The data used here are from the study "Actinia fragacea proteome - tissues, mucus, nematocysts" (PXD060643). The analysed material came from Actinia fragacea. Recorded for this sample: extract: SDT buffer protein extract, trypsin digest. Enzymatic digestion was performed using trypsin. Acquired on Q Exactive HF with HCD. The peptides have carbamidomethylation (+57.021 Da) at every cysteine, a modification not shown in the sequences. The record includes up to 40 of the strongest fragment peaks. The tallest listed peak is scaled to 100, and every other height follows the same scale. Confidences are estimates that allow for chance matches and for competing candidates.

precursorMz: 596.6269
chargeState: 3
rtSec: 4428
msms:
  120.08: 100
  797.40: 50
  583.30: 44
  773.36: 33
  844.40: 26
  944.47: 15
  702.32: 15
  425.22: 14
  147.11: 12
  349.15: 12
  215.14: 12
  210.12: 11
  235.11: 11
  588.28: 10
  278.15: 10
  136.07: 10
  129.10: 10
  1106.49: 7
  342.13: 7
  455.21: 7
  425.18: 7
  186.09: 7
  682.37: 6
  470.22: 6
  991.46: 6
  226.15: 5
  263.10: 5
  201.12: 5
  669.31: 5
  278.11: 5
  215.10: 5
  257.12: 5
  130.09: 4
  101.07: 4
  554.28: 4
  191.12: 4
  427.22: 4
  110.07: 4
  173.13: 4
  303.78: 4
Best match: KPEDIVDFAANYFMK
Certainty: 99%
Modifications: none
Theoretical neutral mass: 1786.8600 Da
Precursor error: -0.6 ppm
Cleavages seen: 12 of 14
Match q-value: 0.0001
Specificity: one end was not made by the enzyme
Order not shown by the fragments: K1-P2, E3-D4
Identified fragments: imm. F = 120.08; y1-18 = 129.10; y1-17 = 130.09; imm. Y = 136.07; y1 = 147.11; internal-AN = 186.09; internal-VD = 215.10; b2 = 226.15; internal-DF-28 = 235.11; internal-AAN = 257.12; internal-DF = 263.10; internal-NY = 278.11; y2 = 278.15; internal-PED = 342.13; internal-ANY = 349.15; internal-NYF = 425.18; y3 = 425.22; internal-PEDI = 455.21; b4 = 470.22; internal-PEDIV = 554.28; b5 = 583.30; y4 = 588.28; internal-PEDIVD = 669.31; b6 = 682.37; y5 = 702.32; y6 = 773.36; b7 = 797.40; y7 = 844.40; b8 = 944.47; y8 = 991.46; y9 = 1106.49